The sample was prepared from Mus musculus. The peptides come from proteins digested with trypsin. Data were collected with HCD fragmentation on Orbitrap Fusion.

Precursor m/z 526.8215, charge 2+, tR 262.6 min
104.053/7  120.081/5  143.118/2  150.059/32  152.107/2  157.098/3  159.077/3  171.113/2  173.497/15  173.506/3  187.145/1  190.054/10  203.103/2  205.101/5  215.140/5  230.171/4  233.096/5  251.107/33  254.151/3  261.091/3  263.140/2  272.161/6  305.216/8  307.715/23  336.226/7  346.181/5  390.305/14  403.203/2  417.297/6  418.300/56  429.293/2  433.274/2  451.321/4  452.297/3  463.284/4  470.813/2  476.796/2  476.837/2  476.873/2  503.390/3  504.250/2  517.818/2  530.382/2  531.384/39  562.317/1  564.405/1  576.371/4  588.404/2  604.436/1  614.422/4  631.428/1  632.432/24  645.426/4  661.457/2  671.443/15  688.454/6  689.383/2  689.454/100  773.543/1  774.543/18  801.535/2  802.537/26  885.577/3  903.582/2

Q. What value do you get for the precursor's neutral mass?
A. Result 1051.628 Da; calc: (m/z − 1.00728) × 2.

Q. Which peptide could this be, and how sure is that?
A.
- [+304.2071]-LITGLTM, 85%
- [+304.2071]-LLTGLTM, 10%

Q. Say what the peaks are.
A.
104.053,imm(M)
143.118,int GL-CO
150.059,y1
159.077,int TG
171.113,int GL
187.145,int IT-CO
215.140,int IT
233.096,y2-H2O
251.107,y2
254.151,int ITG-H2O
272.161,int ITG
305.216,cleaved tag
346.181,y3-H2O
390.305,a1
403.203,y4-H2O
418.300,b1
503.390,a2
504.250,y5-H2O
517.818,precursor-H2O++
531.384,b2
604.436,a3
614.422,b3-H2O
632.432,b3
661.457,a4
671.443,b4-H2O
689.454,b4
774.543,a5
802.537,b5
885.577,b6-H2O
903.582,b6

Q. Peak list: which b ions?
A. b1, b2, b3, b4, b5 and b6.